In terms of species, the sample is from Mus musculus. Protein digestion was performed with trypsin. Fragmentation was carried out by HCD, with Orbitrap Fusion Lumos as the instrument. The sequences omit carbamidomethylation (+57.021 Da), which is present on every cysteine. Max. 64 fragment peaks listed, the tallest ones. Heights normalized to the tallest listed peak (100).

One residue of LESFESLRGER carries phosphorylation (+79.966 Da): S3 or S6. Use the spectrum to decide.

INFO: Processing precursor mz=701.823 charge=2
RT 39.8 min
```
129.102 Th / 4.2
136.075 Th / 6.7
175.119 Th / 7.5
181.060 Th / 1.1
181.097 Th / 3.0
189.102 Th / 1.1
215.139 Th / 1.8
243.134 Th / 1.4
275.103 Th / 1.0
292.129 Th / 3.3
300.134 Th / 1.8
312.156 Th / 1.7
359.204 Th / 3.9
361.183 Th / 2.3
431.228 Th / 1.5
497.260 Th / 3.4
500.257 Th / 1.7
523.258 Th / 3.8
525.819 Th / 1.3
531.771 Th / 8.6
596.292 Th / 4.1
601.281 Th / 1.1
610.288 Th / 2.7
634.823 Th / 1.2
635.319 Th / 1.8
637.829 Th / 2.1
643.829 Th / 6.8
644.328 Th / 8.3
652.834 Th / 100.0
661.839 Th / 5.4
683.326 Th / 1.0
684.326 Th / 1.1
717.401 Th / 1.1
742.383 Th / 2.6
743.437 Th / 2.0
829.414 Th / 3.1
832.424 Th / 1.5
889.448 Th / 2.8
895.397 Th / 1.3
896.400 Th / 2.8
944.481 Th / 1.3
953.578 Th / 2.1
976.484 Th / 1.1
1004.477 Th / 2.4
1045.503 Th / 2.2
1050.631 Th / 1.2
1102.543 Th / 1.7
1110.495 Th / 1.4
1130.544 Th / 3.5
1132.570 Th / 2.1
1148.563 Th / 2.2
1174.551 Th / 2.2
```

The modification sits at S3, so the peptide is LES[Phospho]FESLRGER. The assignment to S3 agrees with y6++ at 359.204, y8++ at 497.260 and y6 at 717.401, while the assignment to S6 does not.

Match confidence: very high
Fragment assignments:
m/z 175.119: y1
m/z 215.139: a2
m/z 243.134: b2
m/z 312.156: b3-H3PO4
m/z 359.204: y6++
m/z 361.183: y3
m/z 497.260: y8++
m/z 500.257: y4-NH3
m/z 531.771: y9-H3PO4++
m/z 596.292: y10-H3PO4++
m/z 652.834: parent-H3PO4++
m/z 717.401: y6
m/z 829.414: y7-NH3
m/z 944.481: b8-H3PO4
m/z 976.484: y8-NH3
m/z 1130.544: b10-H3PO4